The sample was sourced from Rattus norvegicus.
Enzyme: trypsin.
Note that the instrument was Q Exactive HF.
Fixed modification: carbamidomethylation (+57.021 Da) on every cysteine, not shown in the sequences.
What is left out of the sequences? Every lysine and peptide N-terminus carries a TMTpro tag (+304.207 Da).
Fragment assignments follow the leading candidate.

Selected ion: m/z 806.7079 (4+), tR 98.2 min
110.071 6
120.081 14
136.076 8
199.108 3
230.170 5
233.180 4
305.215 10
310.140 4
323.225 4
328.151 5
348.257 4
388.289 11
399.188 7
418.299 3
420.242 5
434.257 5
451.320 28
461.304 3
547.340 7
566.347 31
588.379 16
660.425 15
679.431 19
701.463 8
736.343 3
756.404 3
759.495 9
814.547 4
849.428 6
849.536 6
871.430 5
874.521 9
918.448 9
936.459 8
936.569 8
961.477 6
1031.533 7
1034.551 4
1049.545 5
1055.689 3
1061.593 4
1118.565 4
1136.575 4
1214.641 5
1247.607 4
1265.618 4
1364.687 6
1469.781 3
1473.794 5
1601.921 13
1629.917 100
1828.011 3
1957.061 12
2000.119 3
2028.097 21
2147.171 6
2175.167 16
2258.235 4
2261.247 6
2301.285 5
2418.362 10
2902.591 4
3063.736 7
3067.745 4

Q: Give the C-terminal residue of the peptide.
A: K = lysine.

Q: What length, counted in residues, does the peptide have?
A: A total of 20 residues.

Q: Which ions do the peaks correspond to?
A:
ion	m/z
y1+	451.320
y2+	566.347
y3+	679.431
y5+	849.536
y6+	936.569
b1+	434.257
b2+	547.340
b3+	660.425
b4+	759.495
b5+	874.521
b6+	1034.551
b8+	1629.917
b10+	1828.011
b11+	1957.061
b12+	2028.097
b13+	2175.167
a8+	1601.921
a13+	2147.171
internal-PT	199.108
internal-PTE-H2O	310.140
internal-PTE	328.151
internal-PTEA	399.188
internal-CYK	756.404
internal-DCYK	871.430
imm(F)	120.081
imm(Y)	136.076
intact tag	305.215

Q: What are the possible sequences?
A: ELLVDCYKPTEAFISGLLDK 0.99